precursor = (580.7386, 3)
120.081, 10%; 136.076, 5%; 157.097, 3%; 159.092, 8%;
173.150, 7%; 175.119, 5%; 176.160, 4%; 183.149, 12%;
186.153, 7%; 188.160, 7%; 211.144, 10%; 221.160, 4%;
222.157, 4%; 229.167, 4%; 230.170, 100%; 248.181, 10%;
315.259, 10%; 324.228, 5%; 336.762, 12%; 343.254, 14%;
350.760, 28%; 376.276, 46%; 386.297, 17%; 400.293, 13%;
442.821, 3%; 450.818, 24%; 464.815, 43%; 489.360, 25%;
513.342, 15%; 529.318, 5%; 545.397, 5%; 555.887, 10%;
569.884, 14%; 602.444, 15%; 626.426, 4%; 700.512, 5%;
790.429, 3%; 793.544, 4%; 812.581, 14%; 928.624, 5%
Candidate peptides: {"(tmt)-LK(tmt)VEPLLLK(tmt)": "99%"}
Elemental formula: C75[13C]12H153N14[15N]3O18 | Error: +2.7 ppm | Share of listed intensity explained: 70% | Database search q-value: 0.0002 | Neutral mass: 1739.194 Da | Stretches of unproven order: none
Ions assigned:
* 183.149 = int. PL-CO
* 211.144 = int. PL
* 230.170 = cleaved tag
* 315.259 = a1
* 324.228 = int. PLL
* 343.254 = b1
* 350.760 = b2++
* 376.276 = y1
* 400.293 = b3++
* 464.815 = b4++
* 489.360 = y2
* 513.342 = b5++
* 569.884 = b6++
* 602.444 = y3
* 626.426 = b7++
* 700.512 = b2
* 812.581 = y5
* 928.624 = b4

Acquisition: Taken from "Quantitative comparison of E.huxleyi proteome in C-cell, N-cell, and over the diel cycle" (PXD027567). Sample: Emiliania huxleyi. The peptides result from digestion with trypsin. Instrument: Q Exactive HF; fragmentation: HCD.